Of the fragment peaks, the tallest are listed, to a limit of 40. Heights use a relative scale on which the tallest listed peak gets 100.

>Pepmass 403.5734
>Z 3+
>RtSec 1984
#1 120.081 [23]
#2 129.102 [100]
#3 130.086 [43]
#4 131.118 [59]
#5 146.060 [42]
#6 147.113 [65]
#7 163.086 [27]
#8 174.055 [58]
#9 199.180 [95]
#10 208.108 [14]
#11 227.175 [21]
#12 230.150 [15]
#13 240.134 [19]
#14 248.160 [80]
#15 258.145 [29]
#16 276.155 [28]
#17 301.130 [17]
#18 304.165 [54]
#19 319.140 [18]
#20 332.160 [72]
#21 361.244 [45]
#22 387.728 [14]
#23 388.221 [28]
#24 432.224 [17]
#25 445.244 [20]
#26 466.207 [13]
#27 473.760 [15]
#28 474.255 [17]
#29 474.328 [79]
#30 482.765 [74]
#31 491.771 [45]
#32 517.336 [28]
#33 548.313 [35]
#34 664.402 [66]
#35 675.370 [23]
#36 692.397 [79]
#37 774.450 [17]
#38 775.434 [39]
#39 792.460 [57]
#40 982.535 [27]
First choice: IIW[Trp->Kynurenin]QFIKEK
Conf.: high
Calculated mass: 1207.6965 Da
Explained intensity: 58%
Bond coverage: 7 of 8
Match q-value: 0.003
Source protein: Isocitrate dehydrogenase [NADP], mitochondrial (IDH2, P48735)
Organism: Homo sapiens
Peak labels: y1-H2O (129.102); a2 (199.180); y7-H2O++ (482.765); y5 (664.402); y1 (147.113); y6 (792.460); IW[Trp->Kynurenin] internal (304.165); y7++ (491.771); y1-NH3 (130.086); y6-NH3 (775.434); y8++ (548.313); y2-H2O (258.145); y2 (276.155); y6-NH3++ (388.221); y4 (517.336); y7 (982.535); immonium F (120.081); b2 (227.175); W[Trp->Kynurenin]Q internal (319.140); IW[Trp->Kynurenin]Q internal (432.224); y6-H2O (774.450); y6-H2O++ (387.728); W[Trp->Kynurenin]QF internal (466.207)

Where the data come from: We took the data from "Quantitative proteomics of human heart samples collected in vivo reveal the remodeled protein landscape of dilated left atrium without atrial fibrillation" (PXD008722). The sample comes from Homo sapiens. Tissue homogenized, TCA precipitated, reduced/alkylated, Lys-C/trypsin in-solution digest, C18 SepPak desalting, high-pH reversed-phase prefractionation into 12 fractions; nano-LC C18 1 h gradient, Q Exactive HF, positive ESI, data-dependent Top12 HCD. Peptides were produced with trypsin as the protease. Precursors were fragmented using HCD.